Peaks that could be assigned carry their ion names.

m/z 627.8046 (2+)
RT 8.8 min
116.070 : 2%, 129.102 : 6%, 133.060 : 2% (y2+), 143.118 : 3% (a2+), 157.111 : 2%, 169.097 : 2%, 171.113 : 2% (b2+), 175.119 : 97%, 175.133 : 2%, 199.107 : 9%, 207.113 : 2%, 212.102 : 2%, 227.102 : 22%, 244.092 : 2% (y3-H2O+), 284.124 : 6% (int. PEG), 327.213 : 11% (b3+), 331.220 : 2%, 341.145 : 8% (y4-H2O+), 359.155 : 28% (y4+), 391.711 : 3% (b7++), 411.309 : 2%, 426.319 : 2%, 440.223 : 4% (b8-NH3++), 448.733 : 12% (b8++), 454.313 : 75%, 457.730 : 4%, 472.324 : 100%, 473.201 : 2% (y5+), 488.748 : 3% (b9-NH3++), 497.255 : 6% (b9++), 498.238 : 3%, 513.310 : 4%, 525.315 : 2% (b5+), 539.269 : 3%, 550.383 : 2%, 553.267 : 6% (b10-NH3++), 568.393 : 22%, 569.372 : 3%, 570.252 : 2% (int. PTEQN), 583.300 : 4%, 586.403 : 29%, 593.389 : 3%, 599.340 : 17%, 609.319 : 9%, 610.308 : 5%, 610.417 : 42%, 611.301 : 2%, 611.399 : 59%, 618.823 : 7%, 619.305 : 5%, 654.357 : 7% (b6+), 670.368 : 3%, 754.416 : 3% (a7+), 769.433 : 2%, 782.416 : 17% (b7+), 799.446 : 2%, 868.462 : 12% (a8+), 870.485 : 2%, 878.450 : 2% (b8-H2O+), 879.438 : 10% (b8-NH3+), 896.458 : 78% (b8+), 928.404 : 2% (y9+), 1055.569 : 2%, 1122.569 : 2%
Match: AVRPTEQNPEGG - 0.99
PTMs: none; Precursor error: -4.3 ppm; Share of listed intensity explained: 29%; Cleavages seen: 8 of 11; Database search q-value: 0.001; Source protein: Large ribosomal subunit protein uL24 (rplX, B2UQM2); Species: Akkermansia muciniphila; Stretches of unproven order: A1-V2, P4-T5

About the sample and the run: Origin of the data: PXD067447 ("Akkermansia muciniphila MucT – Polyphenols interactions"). Species: Akkermansia muciniphila ATCC BAA-835. The peptides come from proteins digested with trypsin. Instrument: Orbitrap Exploris 480 (fragmentation by HCD).